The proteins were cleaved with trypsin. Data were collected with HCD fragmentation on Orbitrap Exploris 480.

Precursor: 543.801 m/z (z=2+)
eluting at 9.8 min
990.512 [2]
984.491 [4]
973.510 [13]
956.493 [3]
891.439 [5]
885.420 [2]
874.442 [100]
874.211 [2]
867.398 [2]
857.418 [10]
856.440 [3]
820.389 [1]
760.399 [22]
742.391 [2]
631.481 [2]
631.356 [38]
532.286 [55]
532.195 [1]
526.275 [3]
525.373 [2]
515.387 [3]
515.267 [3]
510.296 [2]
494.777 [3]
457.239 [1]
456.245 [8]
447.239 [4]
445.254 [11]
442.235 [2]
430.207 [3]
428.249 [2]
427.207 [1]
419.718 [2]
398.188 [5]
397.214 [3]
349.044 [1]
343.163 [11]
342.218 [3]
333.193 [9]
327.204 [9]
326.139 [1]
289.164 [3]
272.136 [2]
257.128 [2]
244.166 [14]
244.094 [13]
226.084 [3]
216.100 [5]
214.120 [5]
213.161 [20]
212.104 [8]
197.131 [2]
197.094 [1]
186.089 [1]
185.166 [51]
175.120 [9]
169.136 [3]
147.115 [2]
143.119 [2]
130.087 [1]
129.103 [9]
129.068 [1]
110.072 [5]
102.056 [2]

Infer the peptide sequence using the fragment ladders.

Since the precursor at m/z 543.801 has charge 2+, its neutral mass is 1085.587 Da.

We read the y series from the C-terminus, starting from water plus a proton (19.018):
y1 175.120: +156.102 = R
y2 289.164: +114.044 = N
y? 445.254: +156.090 = a gap consistent with R, or G + V
y? 532.286: +87.032 = S
y? 631.356: +99.070 = V
y? 760.399: +129.043 = E
y? 874.442: +114.043 = N
y? 973.510: +99.068 = V
Beyond the last y ion, up to the whole peptide (MH+): 113.08 = L/I

From a start of one proton (1.007), the b ions read from the N-terminal end:
b2 213.161: +212.154 = a gap consistent with L/I + V
b3 327.204: +114.043 = N
b4 456.245: +129.041 = E

What the steps support is LVNEVS<gap 156.090>NR; they leave the rest open. Mass does not tell L from I, so L stands for either.

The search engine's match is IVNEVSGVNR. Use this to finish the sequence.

- GV: calculated 156.090, observed 156.090
Calculated mass 1085.583 Da; observed 1085.587 Da.

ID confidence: 0.99
Peak assignments: y1+ at 175.120 | y2+ at 289.164 | y4+ at 445.254 | y5+ at 532.286 | y6+ at 631.356 | y7+ at 760.399 | y8+ at 874.442 | y9+ at 973.510 | b2+ at 213.161 | b3+ at 327.204 | b4+ at 456.245 | y2-NH3+ at 272.136 | y7-H2O+ at 742.391 | y8-NH3+ at 857.418 | y9-NH3+ at 956.493 | a2+ at 185.166 | a4+ at 428.249 | int. VN at 214.120 | int. NE-CO at 216.100 | int. NE-H2O at 226.084 | int. NE at 244.094 | int. VNE at 343.163 | int. VNEV at 442.235 | imm. E at 102.056